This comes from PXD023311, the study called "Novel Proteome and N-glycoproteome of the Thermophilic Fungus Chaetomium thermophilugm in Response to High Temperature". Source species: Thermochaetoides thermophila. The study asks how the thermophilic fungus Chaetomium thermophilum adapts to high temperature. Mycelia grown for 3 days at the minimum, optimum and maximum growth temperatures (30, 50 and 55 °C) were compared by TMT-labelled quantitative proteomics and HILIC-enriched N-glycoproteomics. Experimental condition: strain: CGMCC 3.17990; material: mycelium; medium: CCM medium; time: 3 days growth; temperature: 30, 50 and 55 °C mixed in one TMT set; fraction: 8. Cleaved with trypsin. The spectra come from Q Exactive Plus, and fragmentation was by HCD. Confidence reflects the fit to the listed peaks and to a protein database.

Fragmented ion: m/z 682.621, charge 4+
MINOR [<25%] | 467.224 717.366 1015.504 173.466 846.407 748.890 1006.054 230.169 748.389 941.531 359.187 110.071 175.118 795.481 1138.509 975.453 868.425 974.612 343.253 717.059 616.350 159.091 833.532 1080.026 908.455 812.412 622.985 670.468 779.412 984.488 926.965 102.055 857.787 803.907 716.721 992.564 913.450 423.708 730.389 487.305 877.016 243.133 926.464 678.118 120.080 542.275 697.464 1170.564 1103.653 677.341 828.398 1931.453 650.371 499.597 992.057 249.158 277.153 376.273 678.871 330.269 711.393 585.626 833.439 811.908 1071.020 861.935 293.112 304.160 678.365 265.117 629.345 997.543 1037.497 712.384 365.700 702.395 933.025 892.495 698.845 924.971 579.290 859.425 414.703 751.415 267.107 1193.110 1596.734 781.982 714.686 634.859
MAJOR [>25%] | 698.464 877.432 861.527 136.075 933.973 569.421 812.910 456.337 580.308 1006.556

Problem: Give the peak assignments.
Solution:
m/z 175.118: y1 +R
m/z 304.160: y2 +E
m/z 467.224: y3 +Y
m/z 580.308: y4 +L
m/z 717.366: y5 +H
m/z 359.187: y5²⁺
m/z 846.407: y6 +E
m/z 423.708: y6²⁺
m/z 975.453: y7 +E
m/z 1138.509: y8 +Y
m/z 748.389: y9²⁺ +K(+229.16)
m/z 812.910: y10²⁺ +E
m/z 542.275: y10³⁺
m/z 877.432: y11²⁺ +E
m/z 933.973: y12²⁺ +L
m/z 622.985: y12³⁺
m/z 1015.504: y13²⁺ +Y
m/z 677.341: y13³⁺
m/z 1080.026: y14²⁺ +E
m/z 1193.110: y16²⁺ +LL
m/z 343.253: b1 +(+229.16)-L
m/z 456.337: b2 +L
m/z 569.421: b3 +L
m/z 698.464: b4 +E
m/z 861.527: b5 +Y
m/z 974.612: b6 +L
m/z 1103.653: b7 +E
m/z 795.481: b9²⁺ +EK(+229.16)
m/z 877.016: b10²⁺ +Y
m/z 941.531: b11²⁺ +E
m/z 1006.054: b12²⁺ +E
m/z 716.721: b13³⁺ +H
m/z 828.398: y6-H2O
m/z 414.703: y6-H2O²⁺
m/z 803.907: y10-H2O²⁺
m/z 868.425: y11-H2O²⁺
m/z 924.971: y12-H2O²⁺
m/z 1071.020: y14-H2O²⁺
m/z 933.025: b11-NH3²⁺
m/z 997.543: b12-NH3²⁺
m/z 670.468: a4
m/z 833.532: a5
m/z 678.118: prec-H2O⁴⁺
m/z 678.365: prec-NH3⁴⁺
m/z 243.133: internal LE
m/z 249.158: internal YL-CO
m/z 265.117: internal EY-CO
m/z 267.107: internal EH
m/z 277.153: internal YL
m/z 293.112: internal EY
m/z 487.305: internal EK(+229.16)
m/z 616.350: internal EEK(+229.16)
m/z 650.371: internal EK(+229.16)Y
m/z 779.412: internal EEK(+229.16)Y
m/z 102.055: E immonium
m/z 110.071: H immonium
m/z 136.075: Y immonium
m/z 230.169: tag ion
m/z 717.059: b13³⁺ 13C
m/z 748.890: y9²⁺ 13C
m/z 1006.556: b12²⁺ 13C

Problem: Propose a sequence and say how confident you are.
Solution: (+229.16)-LLLEYLEEK(+229.16)YEEHLYER (0.99)